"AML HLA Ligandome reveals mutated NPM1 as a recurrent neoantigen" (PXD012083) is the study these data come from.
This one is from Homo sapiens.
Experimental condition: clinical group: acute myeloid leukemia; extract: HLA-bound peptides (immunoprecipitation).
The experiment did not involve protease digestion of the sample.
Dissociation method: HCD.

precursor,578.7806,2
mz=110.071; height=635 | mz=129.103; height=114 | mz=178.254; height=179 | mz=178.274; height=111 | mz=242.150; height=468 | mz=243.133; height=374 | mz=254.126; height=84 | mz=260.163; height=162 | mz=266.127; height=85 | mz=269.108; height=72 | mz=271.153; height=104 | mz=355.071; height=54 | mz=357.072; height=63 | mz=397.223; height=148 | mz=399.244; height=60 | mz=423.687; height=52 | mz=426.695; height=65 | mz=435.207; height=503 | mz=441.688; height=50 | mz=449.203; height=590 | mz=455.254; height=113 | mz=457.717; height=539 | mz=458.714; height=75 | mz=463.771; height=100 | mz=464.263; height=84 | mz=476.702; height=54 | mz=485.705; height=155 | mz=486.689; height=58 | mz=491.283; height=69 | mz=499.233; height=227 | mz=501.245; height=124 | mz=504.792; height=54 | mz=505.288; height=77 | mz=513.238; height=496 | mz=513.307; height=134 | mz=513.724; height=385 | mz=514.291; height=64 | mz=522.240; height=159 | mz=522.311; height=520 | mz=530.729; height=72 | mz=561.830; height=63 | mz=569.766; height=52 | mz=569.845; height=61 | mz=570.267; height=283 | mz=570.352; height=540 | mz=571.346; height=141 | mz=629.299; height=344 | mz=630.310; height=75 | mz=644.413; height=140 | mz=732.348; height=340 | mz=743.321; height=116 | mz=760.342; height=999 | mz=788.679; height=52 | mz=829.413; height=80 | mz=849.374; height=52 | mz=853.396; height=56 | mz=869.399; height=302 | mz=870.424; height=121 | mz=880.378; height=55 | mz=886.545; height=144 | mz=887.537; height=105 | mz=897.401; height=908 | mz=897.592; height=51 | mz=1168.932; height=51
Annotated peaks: 260.163 (y2); 397.223 (y3); 501.245 (b4); 629.299 (b5); 760.342 (b6); 897.401 (b7); 449.203 (b7²⁺); 513.238 (b8²⁺); 242.150 (y2-H2O); 243.133 (y2-NH3); 441.688 (y7-NH3²⁺); 743.321 (b6-NH3); 880.378 (b7-NH3); 732.348 (a6); 569.766 (parent-H2O²⁺); 570.267 (parent-NH3²⁺); 266.127 (HQ internal); 269.108 (MH internal); 110.071 (imm(H))
Proposed sequence: RTNEQMHQL
Reliability: very strong, 98%
Modified residues: none
Chemical formula: C46H77N17O16S
Calculated monoisotopic mass: 1155.5455 Da
Matched intensity: 50%
Bond coverage: 5 of 8
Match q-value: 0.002
Protein's organism: Homo sapiens